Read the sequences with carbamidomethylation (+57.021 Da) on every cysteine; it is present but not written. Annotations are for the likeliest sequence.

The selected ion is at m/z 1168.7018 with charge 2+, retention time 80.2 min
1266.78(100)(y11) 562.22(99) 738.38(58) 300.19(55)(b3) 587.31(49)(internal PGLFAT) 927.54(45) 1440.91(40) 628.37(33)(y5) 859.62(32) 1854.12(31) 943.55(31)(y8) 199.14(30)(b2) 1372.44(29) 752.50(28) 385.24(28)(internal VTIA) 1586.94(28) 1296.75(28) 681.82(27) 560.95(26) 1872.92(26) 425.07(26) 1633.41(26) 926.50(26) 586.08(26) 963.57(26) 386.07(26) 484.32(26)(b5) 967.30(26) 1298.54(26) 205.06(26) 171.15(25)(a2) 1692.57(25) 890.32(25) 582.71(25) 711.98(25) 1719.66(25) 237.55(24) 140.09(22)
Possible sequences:
- VVTIAPGLFATPLLTTLPEKVR [high, 90%]
Modifications: none; Molecular formula: C110H186N26O29; Share of listed intensity explained: 29%; Backbone bonds with an ion: 6 of 21; Precursor neutral mass: 2335.389 Da

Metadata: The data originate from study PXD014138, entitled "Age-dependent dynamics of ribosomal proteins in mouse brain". Organism: Mus musculus. Conditions of this sample: strain: CD-1 IGS. Protease used: trypsin. Instrument for these spectra: Orbitrap Fusion.